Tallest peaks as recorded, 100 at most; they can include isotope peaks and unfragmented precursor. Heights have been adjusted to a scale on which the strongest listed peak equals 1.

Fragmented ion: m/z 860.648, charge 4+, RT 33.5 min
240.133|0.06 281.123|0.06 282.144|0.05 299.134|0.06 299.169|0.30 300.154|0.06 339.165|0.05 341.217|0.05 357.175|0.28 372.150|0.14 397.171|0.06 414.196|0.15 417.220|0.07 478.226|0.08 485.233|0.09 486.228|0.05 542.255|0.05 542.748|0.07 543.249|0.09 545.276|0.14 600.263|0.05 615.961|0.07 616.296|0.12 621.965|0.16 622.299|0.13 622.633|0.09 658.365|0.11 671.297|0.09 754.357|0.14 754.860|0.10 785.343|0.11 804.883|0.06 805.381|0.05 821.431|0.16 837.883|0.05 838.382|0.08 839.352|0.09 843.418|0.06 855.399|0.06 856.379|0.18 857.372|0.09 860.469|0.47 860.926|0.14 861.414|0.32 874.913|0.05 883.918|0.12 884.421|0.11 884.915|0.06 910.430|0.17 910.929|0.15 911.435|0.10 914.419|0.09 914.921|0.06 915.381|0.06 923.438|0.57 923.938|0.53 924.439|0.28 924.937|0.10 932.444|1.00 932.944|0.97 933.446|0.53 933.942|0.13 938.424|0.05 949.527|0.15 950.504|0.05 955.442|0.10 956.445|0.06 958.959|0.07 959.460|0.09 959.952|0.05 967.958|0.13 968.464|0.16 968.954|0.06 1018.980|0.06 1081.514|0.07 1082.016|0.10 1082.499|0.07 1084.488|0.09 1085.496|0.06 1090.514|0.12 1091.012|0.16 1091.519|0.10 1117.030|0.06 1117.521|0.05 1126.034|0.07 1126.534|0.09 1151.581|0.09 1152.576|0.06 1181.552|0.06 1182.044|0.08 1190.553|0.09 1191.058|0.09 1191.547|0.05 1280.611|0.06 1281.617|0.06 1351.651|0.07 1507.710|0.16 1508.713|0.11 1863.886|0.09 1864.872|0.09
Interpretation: unidentified

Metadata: Species sampled: Phaeodactylum tricornutum. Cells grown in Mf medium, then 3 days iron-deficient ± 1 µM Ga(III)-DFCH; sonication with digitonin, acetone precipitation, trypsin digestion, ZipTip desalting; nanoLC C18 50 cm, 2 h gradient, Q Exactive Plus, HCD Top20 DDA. Sample conditions: material: cells. Protein cleavage by trypsin. Mass spectrometer used: Q Exactive Plus.